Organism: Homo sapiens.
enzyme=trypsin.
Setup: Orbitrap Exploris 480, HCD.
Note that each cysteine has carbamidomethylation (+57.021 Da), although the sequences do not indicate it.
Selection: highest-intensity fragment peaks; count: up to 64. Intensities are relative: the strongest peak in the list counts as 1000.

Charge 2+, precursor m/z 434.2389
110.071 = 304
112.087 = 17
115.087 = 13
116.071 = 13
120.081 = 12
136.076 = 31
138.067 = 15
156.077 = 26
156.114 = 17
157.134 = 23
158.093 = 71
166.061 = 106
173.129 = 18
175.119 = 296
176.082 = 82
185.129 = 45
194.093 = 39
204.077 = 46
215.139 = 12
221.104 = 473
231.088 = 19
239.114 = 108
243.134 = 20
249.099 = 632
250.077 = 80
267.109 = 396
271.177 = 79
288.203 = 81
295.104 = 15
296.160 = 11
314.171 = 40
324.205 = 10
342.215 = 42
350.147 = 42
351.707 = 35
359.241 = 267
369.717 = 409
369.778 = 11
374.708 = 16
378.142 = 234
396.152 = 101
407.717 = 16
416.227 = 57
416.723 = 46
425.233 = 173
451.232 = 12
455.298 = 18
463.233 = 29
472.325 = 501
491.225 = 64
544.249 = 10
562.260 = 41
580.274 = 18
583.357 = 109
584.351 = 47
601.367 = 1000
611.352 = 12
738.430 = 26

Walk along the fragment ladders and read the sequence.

The neutral mass calculated from the precursor m/z 434.2389 and charge 2+ is 866.463 Da.

y ladder (C-terminus first), start = water + proton (19.018):
y1 175.119: +156.101 = R
y2 288.203: +113.084 = L/I
y3 359.241: +71.038 = A
y4 472.325: +113.084 = L/I
y5 601.367: +129.042 = E
y6 738.430: +137.063 = H
Delta (MH+ - last y): 129.04 = E

b series | from N-terminus | start H+ (1.007):
b2 267.109: +266.102 = tentatively E + H, order unknown
b3 396.152: +129.043 = E
b5 580.274: +184.122 = tentatively A + L/I, order unknown
Whole peptide (MH+, less water) minus the last b ion: 269.19 = tentatively L/I + R, order unknown

EHELALR is the matched peptide, and its calculated mass is 866.461 Da. Note that the steps do not separate L from I.

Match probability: 99%
Peak identities: 110.071 is H immonium | 112.087 is R-NH3 immonium | 157.134 is int LA-CO | 158.093 is y1-NH3 | 175.119 is y1 | 185.129 is int LA | 215.139 is int EL-CO | 239.114 is a2 | 243.134 is int EL | 249.099 is b2-H2O | 267.109 is b2 | 271.177 is y2-NH3 | 288.203 is y2 | 296.160 is int ELA-H2O | 314.171 is int ELA | 342.215 is y3-NH3 | 359.241 is y3 | 369.717 is y6++ | 378.142 is b3-H2O | 396.152 is b3 | 425.233 is p-H2O++ | 451.232 is int HELA | 455.298 is y4-NH3 | 472.325 is y4 | 491.225 is b4-H2O | 562.260 is b5-H2O | 580.274 is b5 | 583.357 is y5-H2O | 601.367 is y5 | 738.430 is y6